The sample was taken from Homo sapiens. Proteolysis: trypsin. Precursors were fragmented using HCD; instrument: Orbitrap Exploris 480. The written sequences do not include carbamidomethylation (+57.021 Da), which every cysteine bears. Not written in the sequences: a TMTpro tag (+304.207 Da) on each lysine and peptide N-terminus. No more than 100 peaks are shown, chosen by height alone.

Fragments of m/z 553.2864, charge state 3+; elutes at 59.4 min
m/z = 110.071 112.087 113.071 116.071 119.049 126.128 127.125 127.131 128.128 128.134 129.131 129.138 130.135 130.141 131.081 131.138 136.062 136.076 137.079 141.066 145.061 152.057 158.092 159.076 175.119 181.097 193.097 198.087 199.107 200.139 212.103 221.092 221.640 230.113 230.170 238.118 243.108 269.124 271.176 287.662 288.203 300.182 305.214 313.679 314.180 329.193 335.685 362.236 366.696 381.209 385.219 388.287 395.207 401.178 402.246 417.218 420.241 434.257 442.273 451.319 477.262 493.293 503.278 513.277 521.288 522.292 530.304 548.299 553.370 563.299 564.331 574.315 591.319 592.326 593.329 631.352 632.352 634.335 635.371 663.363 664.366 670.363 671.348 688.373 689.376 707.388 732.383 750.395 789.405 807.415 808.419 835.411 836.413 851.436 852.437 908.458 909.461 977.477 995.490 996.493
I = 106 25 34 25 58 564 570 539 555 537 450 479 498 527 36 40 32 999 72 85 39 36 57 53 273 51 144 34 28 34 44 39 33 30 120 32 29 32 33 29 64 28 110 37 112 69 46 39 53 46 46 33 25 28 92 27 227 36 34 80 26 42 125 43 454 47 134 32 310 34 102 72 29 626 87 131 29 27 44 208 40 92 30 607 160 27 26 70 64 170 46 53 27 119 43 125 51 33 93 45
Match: DTAASGYGTQNIR
Match confidence: very high
Other contenders: none in contention
Theoretical neutral mass: 1656.8392 Da; Matched intensity: 86%; Source protein: Nitric oxide synthase-interacting protein (NOSIP, Q9Y314); Organism: Homo sapiens; Precursor neutral mass: 1656.837 Da; Residues whose order the peaks leave open: none
Peak labels:
imm R-NH3: 112.087
reporter ion: 126.128
reporter ion: 127.125
reporter ion: 127.131
reporter ion: 128.128
reporter ion: 128.134
reporter ion: 129.131
reporter ion: 129.138
reporter ion: 130.135
reporter ion: 130.141
int(AS-CO): 131.081
reporter ion: 131.138
imm Y: 136.076
imm Y 13C: 137.079
int(AS-H2O): 141.066
int(SG): 145.061
y1-NH3+: 158.092
int(AS): 159.076
y1+: 175.119
int(GY-CO): 193.097
int(TQ-H2O): 212.103
int(GY): 221.092
int(TQ): 230.113
int(QN): 243.108
y2-NH3+: 271.176
y2+: 288.203
tag ion: 305.214
y6-H2O++: 335.685
y3-NH3+: 385.219
int(GTQN): 401.178
y3+: 402.246
y7-H2O++: 417.218
b1+: 420.241
a2+: 493.293
b2-H2O+: 503.278
y4-NH3+: 513.277
b2+: 521.288
b2+ 13C: 522.292
y4+: 530.304
a3+: 564.331
b3-H2O+: 574.315
b3+: 592.326
b3+ 13C: 593.329
y5+: 631.352
y5+ 13C: 632.352
a4+: 635.371
b4+: 663.363
b4+ 13C: 664.366
y6-H2O+: 670.363
y6-NH3+: 671.348
y6+: 688.373
y6+ 13C: 689.376
b5-H2O+: 732.383
b5+: 750.395
b6-H2O+: 789.405
b6+: 807.415
b6+ 13C: 808.419
y7+: 851.436
y7+ 13C: 852.437
y8+: 908.458
y8+ 13C: 909.461
y9-H2O+: 977.477
y9+: 995.490
y9+ 13C: 996.493